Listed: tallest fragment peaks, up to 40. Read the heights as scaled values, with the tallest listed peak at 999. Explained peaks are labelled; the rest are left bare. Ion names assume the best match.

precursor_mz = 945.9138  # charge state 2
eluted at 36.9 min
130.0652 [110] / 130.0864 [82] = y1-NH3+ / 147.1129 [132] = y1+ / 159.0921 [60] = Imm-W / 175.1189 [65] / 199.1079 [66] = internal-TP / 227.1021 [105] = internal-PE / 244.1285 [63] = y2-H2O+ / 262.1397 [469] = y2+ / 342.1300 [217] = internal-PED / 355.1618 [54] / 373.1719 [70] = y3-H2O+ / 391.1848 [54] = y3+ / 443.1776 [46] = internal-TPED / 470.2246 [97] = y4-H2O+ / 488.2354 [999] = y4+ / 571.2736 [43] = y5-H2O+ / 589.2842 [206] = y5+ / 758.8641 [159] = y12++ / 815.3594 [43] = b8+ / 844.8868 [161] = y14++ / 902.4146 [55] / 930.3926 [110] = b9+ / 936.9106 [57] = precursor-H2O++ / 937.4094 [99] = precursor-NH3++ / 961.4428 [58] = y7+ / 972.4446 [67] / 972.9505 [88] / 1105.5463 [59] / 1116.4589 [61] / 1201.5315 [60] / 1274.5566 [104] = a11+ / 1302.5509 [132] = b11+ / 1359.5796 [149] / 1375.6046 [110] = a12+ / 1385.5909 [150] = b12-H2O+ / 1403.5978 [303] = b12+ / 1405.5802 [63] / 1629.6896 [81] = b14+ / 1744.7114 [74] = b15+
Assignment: SDGDGNLRDWWTPEDK - 0.99
Modifications: none
Molecular formula: C81H115N23O30
Monoisotopic mass: 1889.8180 Da
Error: -2.6 ppm
Share of listed intensity explained: 84%
Cleavages seen: 9 of 15
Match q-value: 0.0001
Species: Myxococcus xanthus
Precursor neutral mass: 1889.813 Da
Stretches of unproven order: S1-D2, G3-D4, G5-R8

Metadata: Source species: Myxococcus xanthus DK 1622. Conditions of this sample: strain: DK1622 derivative. Proteins were proteolysed with trypsin. Mass spectrometer: Q Exactive.